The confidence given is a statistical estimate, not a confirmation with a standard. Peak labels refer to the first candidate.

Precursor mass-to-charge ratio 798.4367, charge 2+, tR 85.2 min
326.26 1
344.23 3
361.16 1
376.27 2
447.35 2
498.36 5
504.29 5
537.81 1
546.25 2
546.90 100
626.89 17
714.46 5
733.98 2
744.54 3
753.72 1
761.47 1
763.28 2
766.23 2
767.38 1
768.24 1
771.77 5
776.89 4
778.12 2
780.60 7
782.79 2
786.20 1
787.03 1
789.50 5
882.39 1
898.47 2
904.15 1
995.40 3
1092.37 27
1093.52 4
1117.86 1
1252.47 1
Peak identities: y9++ = 546.90 | y9 = 1092.37 | y10++ = 626.89 | b4 = 504.29 | y8++ = 498.36 | precursor-H2O++ = 789.50 | y5 = 714.46 | y9 isotope = 1093.52 | y8 = 995.40 | b3 = 344.23 | y12++ = 733.98 | y2 = 447.35 | y3 = 546.25 | y1 = 376.27 | b8 = 882.39
Call: (+42.01)-STLC(+57.02)PPPSPAVAK(+229.16)
Reliability: firm, 99%
Alternative assignments: n/a
PTMs: acetylation on the N-terminus, carbamidomethylation on C4 and a TMT 6/10/11-plex tag on K13; Formula: C68[13C]4H119N16[15N]O21S; Calculated mass: 1594.8592 Da; Intensity explained: 81%; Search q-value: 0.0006; Source protein: Guanine nucleotide exchange factor C9orf72 (C9orf72, Q96LT7); Stretches of unproven order: T2-L3, P6-S8, P9-A10

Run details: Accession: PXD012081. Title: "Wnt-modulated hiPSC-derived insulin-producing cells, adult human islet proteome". The material is from Homo sapiens. Sample details: run type: fraction series; material: hiPSC-derived pancreatic endocrine cells and adult pancreatic islets (mixed in TMT pool); extract: basic pH reversed-phase peptide fraction. For digestion, trypsin was used. These are CID spectra acquired on Orbitrap Fusion. Fragment m/z values are accurate only to about 0.5.